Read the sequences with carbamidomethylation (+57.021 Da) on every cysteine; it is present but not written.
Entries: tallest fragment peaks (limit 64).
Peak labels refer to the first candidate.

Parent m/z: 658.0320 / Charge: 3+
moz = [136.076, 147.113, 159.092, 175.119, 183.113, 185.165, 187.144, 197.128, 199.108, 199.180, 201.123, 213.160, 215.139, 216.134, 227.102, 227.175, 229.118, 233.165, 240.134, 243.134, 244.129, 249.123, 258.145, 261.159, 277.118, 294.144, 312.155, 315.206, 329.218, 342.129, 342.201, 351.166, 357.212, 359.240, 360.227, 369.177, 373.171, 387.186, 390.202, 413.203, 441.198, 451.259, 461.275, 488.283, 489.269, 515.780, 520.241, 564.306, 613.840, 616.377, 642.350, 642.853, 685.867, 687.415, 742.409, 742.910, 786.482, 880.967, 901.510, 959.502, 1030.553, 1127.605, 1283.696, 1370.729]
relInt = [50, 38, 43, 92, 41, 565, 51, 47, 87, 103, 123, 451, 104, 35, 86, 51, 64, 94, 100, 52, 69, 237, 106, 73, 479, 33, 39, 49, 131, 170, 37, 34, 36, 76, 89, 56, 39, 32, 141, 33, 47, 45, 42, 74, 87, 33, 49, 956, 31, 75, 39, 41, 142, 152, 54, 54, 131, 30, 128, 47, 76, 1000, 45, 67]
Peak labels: 175.119 [y1 +R], 359.240 [y3 +AL], 488.283 [y4 +E], 616.377 [y5 +K], 687.415 [y6 +A], 786.482 [y7 +V], 901.510 [y8 +D], 451.259 [y8^2], 1030.553 [y9 +E], 515.780 [y9^2], 1127.605 [y10 +P], 564.306 [y10^2], 613.840 [y11^2 +V], 1283.696 [y12 +G], 642.350 [y12^2], 1370.729 [y13 +S], 685.867 [y13^2], 742.409 [y14^2 +I], 213.160 [b2 +VL], 360.227 [b3 +F], 489.269 [b4 +E], 742.910 [b14^2], 185.165 [a2], 461.275 [a4], 183.113 [internal-IS-18], 197.128 [internal-VP], 199.108 [internal-PE-28], 201.123 [internal-IS], 215.139 [internal-EI-28], 227.102 [internal-PE], 233.165 [internal-LF-28], 240.134 [internal-KE-18], 243.134 [internal-EI], 244.129 [internal-SGV], 249.123 [internal-FE-28], 258.145 [internal-KE], 261.159 [internal-LF], 277.118 [internal-FE], 342.129 [internal-PED], 357.212 [internal-ISGV], 387.186 [internal-EISG], 390.202 [internal-LFE], 441.198 [internal-VPED], 642.853 [y12^2 M+1]
Candidate: VLFEISGVPEDVAKEALR (very strong, 99%)
Formula: C89H146N22O28 | Precursor error: +3.3 ppm | Share of listed intensity explained: 87% | Bond coverage: 15 of 17 | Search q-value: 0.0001 | Protein: Large ribosomal subunit protein uL16 (rplP, C7GCZ8) | Protein positions: 102-119 | Stretches of unproven order: V1-L2, A16-L17

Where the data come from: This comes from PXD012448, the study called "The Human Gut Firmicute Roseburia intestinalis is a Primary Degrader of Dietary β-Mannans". Species of origin: Roseburia intestinalis L1-82. Experimental condition: strain: L1-82; genome: PRJNA30005; medium: YCFA with 0.5% glucose; time: mid-exponential phase. Proteolysis: trypsin. The fragmentation method was HCD, and the measurements were made on Q Exactive.